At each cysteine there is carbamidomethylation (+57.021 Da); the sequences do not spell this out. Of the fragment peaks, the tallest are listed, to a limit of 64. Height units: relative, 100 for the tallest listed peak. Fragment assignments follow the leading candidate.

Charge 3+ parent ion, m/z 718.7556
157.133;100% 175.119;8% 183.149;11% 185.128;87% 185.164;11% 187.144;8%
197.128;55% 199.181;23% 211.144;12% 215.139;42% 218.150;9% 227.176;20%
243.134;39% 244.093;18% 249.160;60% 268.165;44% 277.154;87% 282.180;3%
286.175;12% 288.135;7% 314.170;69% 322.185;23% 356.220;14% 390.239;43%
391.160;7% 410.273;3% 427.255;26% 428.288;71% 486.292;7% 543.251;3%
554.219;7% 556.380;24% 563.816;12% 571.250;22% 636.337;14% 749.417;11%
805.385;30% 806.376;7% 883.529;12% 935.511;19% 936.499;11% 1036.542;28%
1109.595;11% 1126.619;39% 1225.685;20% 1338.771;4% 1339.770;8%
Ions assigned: y2 +AK 218.150, y4 +PL 428.288, y5 +K 556.380, y8 +NNV 883.529, y10 +NE 1126.619, y10^2 563.816, y11 +V 1225.685, y12 +L 1338.771, b2 +AL 185.128, b3 +E 314.170, b4 +L 427.255, y4-H2O 410.273, y10-NH3 1109.595, a2 157.133, a3 286.175, PL-CO internal 183.149, LI-CO internal 199.181, PL internal 211.144, LE-CO internal 215.139, LI internal 227.176, LE internal 243.134, NE internal 244.093, IY-CO internal 249.160, IY internal 277.154, PLA internal 282.180, LIY internal 390.239
Candidate sequences:
* ALELIYLLVNENNVKPLAK (very high)
Modifications: none
Theoretical neutral mass: 2153.2460 Da
Precursor mass error: -0.5 ppm
Measured neutral mass: 2153.245 Da
Order taken from the database: A1-L2, I5-L7, N10-E11, N12-V14, P16-L17, A18-K19

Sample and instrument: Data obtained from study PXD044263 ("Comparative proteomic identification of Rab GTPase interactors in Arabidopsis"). The sample was prepared from Arabidopsis thaliana. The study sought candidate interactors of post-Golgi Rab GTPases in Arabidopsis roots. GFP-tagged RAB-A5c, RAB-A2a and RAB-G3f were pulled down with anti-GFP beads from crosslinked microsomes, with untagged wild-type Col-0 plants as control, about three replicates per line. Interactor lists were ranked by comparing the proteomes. Conditions of this sample: strain: Col-0; material: roots; treatment: naphthyl acetic acid; dose: 5 µM; time: 3 days after treatment (17 days growth); medium: 0.3x Murashige and Skoog, 1% sucrose, liquid; extract: anti-GFP co-immunoprecipitation of crosslinked microsomes. Digestion of the proteins employed trypsin. Measurements were performed with Q Exactive as the instrument.